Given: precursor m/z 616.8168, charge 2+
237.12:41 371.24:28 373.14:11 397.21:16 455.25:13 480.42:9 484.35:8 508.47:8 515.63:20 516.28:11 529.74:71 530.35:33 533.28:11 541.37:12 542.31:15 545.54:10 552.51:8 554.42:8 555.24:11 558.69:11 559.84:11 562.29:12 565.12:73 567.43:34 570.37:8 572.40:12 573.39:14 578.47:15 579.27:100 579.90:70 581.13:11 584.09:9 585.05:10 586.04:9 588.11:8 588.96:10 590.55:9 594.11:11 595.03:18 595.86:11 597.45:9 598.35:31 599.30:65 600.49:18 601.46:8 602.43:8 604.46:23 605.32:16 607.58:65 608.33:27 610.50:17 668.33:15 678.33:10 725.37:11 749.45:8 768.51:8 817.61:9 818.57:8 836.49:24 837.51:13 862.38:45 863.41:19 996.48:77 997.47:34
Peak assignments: 371.24 = y4 | 508.47 = y5 +H | 565.12 = y6 +G | 678.33 = y7 +L | 749.45 = y8 +A | 836.49 = y9 +S | 996.48 = y10 +C[Carbamidomethyl] | 567.43 = y11++ +H | 237.12 = b2 +VH | 397.21 = b3 +C[Carbamidomethyl] | 484.35 = b4 +S | 555.24 = b5 +A | 668.33 = b6 +L | 725.37 = b7 +G | 862.38 = b8 +H | 529.74 = b10++ +PV | 579.27 = b11++ +V | 570.37 = b11-H2O++ | 607.58 = parent-H2O++ | 837.51 = y9 isotope | 863.41 = b8 isotope | 997.47 = y10 isotope
Sequences that fit:
* VHC[Carbamidomethyl]SALGHPVVG (0.99)
Mods: carbamidomethylation on C3
Precursor mass error: +4.8 ppm
Explained intensity: 52%
Cleavages seen: 10 of 11
Neutral mass: 1231.619 Da
Peptide ends: one end was not made by the enzyme

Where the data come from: Experimental condition: run type: standard; material: synthetic tryptic peptide pool. Fragmentation was carried out by CID, with Orbitrap Fusion ETD as the instrument. The fragment scans are low resolution (about ±0.5 m/z). Origin: chemical peptide synthesis.